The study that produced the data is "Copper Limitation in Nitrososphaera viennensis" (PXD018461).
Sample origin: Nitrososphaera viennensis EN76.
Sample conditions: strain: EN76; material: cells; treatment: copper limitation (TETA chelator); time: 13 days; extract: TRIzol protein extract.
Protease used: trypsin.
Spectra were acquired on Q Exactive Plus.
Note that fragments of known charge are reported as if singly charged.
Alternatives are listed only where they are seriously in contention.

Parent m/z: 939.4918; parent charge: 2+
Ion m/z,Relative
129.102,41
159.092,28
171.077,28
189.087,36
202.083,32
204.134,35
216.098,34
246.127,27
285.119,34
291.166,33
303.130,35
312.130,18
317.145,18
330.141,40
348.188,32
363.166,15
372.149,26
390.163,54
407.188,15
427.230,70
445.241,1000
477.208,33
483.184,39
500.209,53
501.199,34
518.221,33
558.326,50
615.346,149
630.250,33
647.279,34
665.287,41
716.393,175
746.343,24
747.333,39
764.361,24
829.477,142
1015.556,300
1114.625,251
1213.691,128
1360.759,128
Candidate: STNSQFVVWLTGLPGSGK
Est. probability: 99%
Competing matches: none close
Chemical formula: C85H132N22O26
Monoisotopic mass: 1876.9683 Da
Precursor mass error: +0.4 ppm
Intensity explained: 96%
Organism: Nitrososphaera viennensis
Precursor neutral mass: 1876.969 Da
Order taken from the database: S1-T2, G17-K18
Ions assigned: 129.102 is y1-H2O; 159.092 is imm W; 171.077 is b2-H2O; 189.087 is b2; 202.083 is internal NS; 204.134 is y2; 216.098 is internal TN; 285.119 is b3-H2O; 291.166 is y3; 303.130 is b3; 312.130 is internal NSQ-H2O; 330.141 is internal NSQ; 348.188 is y4; 363.166 is internal SQF; 372.149 is b4-H2O; 390.163 is b4; 427.230 is y5-H2O; 445.241 is y5; 477.208 is internal NSQF; 500.209 is b5-H2O; 501.199 is b5-NH3; 518.221 is b5; 558.326 is y6; 615.346 is y7; 647.279 is b6-H2O; 665.287 is b6; 716.393 is y8; 746.343 is b7-H2O; 747.333 is b7-NH3; 764.361 is b7; 829.477 is y9; 1015.556 is y10; 1114.625 is y11; 1213.691 is y12; 1360.759 is y13